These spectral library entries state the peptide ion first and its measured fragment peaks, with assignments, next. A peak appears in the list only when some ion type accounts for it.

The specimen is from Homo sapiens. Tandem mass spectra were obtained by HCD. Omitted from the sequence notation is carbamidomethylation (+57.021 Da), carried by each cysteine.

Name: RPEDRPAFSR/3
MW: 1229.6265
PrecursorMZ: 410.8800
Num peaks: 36
112.087 13 R-NH3 immonium
120.081 8 F immonium
157.109 15 y1-H2O
158.093 9 y1-NH3
169.097 3 int PA
175.119 41 y1
245.124 8 y2-NH3
254.162 17 b2
262.151 7 y2
289.159 18 y5^2+
319.156 9 b5-NH3^2+
327.670 50 b5^2+
355.210 3 a3
358.697 4 y6-NH3^2+
358.849 7 y9^3+
365.194 6 b3-H2O
367.209 57 y6^2+
383.204 25 b3
404.880 22 prec-H2O^3+
405.209 69 prec-NH3^3+
409.220 27 y3
424.722 50 y7^2+
480.259 20 y4
481.199 8 b4-NH3
485.249 9 b8^2+
489.245 8 y8^2+
498.231 36 b4
519.763 5 b9-H2O^2+
528.765 14 b9^2+
529.262 19 y9-NH3^2+
537.771 100 y9^2+
559.303 4 y5-H2O
560.284 5 y5-NH3
577.310 82 y5
595.283 4 int PEDRP
637.307 19 b5-NH3
Probability: 0.90